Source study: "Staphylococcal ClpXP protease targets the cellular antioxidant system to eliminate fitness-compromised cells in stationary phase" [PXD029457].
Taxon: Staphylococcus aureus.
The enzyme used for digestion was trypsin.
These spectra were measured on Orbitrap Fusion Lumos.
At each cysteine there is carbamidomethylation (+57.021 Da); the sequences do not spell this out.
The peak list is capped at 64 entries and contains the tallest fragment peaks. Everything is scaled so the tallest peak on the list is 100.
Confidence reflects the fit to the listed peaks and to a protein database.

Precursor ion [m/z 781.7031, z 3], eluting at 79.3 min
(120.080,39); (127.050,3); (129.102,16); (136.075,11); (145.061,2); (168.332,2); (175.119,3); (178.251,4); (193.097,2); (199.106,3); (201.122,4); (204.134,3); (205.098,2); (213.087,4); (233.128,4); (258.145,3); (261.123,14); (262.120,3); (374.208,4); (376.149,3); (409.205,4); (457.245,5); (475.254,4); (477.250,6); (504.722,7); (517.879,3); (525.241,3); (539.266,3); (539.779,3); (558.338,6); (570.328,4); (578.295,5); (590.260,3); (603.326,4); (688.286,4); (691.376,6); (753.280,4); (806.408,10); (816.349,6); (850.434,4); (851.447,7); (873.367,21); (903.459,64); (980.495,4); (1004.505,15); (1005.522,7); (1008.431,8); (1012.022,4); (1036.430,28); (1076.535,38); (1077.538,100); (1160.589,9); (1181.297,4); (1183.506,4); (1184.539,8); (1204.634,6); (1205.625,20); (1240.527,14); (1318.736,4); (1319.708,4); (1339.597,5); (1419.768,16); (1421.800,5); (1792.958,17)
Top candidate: VGYHCAQGYFGVTPDLTCLGK
Chance of being right: 99%
Alternative assignments: none in contention
Chemical formula: C104H155N27O31S2
Theoretical neutral mass: 2342.0824 Da
Intensity explained: 46%
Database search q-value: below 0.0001
Order taken from the database: V1-A6, C18-L19, G20-K21
Annotated peaks:
(120.080,39) Imm-F; (127.050,3) none; (129.102,16) a2; (136.075,11) Imm-Y; (145.061,2) none; (168.332,2) none; (175.119,3) none; (178.251,4) none; (193.097,2) none; (199.106,3) internal-TP; (201.122,4) internal-VT; (204.134,3) y2; (205.098,2) internal-FG; (213.087,4) internal-PD; (233.128,4) none; (258.145,3) internal-GVT; (261.123,14) none; (262.120,3) none; (374.208,4) none; (376.149,3) none; (409.205,4) none; (457.245,5) none; (475.254,4) none; (477.250,6) y4; (504.722,7) none; (517.879,3) none; (525.241,3) none; (539.266,3) none; (539.779,3) none; (558.338,6) none; (570.328,4) none; (578.295,5) y5; (590.260,3) none; (603.326,4) none; (688.286,4) b6; (691.376,6) y6; (753.280,4) none; (806.408,10) y7; (816.349,6) b7; (850.434,4) none; (851.447,7) none; (873.367,21) b8; (903.459,64) y8; (980.495,4) none; (1004.505,15) y9; (1005.522,7) none; (1008.431,8) a9; (1012.022,4) none; (1036.430,28) b9; (1076.535,38) none; (1077.538,100) none; (1160.589,9) y11; (1181.297,4) none; (1183.506,4) b10; (1184.539,8) none; (1204.634,6) none; (1205.625,20) none; (1240.527,14) b11; (1318.736,4) none; (1319.708,4) none; (1339.597,5) b12; (1419.768,16) none; (1421.800,5) none; (1792.958,17) none